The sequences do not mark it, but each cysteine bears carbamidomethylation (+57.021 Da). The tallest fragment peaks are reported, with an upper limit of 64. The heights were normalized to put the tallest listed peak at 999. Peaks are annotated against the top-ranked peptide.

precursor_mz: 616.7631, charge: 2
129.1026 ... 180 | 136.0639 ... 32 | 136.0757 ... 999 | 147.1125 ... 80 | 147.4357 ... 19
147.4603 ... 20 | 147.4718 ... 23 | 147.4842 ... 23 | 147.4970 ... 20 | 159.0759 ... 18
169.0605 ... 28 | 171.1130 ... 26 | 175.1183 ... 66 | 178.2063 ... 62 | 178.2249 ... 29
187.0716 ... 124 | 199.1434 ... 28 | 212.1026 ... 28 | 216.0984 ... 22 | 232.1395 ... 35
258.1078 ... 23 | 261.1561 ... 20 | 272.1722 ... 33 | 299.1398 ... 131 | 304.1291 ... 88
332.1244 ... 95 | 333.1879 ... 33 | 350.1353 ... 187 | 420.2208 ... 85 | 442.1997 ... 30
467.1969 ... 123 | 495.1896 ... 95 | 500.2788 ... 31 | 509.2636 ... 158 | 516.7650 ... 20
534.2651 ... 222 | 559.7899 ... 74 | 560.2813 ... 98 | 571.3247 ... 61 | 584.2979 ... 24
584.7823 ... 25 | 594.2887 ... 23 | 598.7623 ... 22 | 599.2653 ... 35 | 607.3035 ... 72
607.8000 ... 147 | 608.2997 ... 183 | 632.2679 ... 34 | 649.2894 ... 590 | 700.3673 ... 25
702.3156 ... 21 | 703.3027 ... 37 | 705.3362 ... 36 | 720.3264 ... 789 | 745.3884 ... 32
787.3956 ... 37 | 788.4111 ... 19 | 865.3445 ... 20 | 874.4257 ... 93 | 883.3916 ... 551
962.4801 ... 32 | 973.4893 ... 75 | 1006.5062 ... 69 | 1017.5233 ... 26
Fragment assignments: 175.1183 = y1, 232.1395 = y2, 333.1879 = y3, 420.2208 = y4, 534.2651 = y5, 649.2894 = y6, 720.3264 = y7, 883.3916 = y8, 442.1997 = y8 2+, 187.0716 = b2, 350.1353 = b3, 632.2679 = y6-NH3, 702.3156 = y7-H2O, 703.3027 = y7-NH3, 169.0605 = b2-H2O, 332.1244 = b3-H2O, 495.1896 = b4-H2O, 159.0759 = a2, 136.0757 = imm(Y)
Plausible peptides:
1) EGYYADNSTGR (confidence 0.99)
Monoisotopic mass: 1231.5105 Da | Intensity explained: 62% | Measured neutral mass: 1231.512 Da | Residues the ladder does not order: E1-G2

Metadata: Sample details: run type: standard; material: synthetic tryptic peptide pool. For these measurements the instrument was Orbitrap Fusion ETD and fragmentation was done by HCD. The peptides are synthetic standards.